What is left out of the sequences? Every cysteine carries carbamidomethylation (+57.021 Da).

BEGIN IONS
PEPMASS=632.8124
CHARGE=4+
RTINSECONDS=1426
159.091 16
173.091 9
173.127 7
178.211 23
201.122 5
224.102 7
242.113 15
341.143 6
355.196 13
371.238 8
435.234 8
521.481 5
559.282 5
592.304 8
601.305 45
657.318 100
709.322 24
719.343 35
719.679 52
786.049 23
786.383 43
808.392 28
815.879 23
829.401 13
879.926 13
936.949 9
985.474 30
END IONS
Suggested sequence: ATSLWPNKGEQDQRPAQGEPYR
Probability correct: 90%
Other possibilities: none
Mods: none
Precursor mass error: +0.0 ppm
Protein: Cholesterol oxidase (MSMEG_1604, A0QSU5)
Position in protein: 525-546
Neutral mass: 2527.220 Da
Annotation: 435.234 [y3] | 601.305 [y10++] | 815.879 [y14++] | 879.926 [y15++] | 936.949 [y16++] | 985.474 [y17++] | 657.318 [y17+++] | 719.343 [y18+++] | 786.049 [y20+++] | 173.091 [b2] | 559.282 [b5] | 592.304 [y10-H2O++] | 242.113 [b3-H2O] | 355.196 [b4-H2O] | 173.127 [internal SL-CO] | 201.122 [internal SL] | 159.091 [immonium W] | 719.679 [y18+++ 13C] | 786.383 [y20+++ 13C]

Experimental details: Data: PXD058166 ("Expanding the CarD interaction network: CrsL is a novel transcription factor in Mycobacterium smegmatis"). The biological material was derived from Mycolicibacterium smegmatis. Recorded for this sample: material: cells; genotype: wild type (untagged); time: stationary phase (24 h); medium: Middlebrook 7H9 with 0.2% glycerol and 0.05% Tween 80; extract: anti-FLAG immunoprecipitation eluate. Digestion was done with trypsin. Instrument: Orbitrap Fusion Lumos, HCD.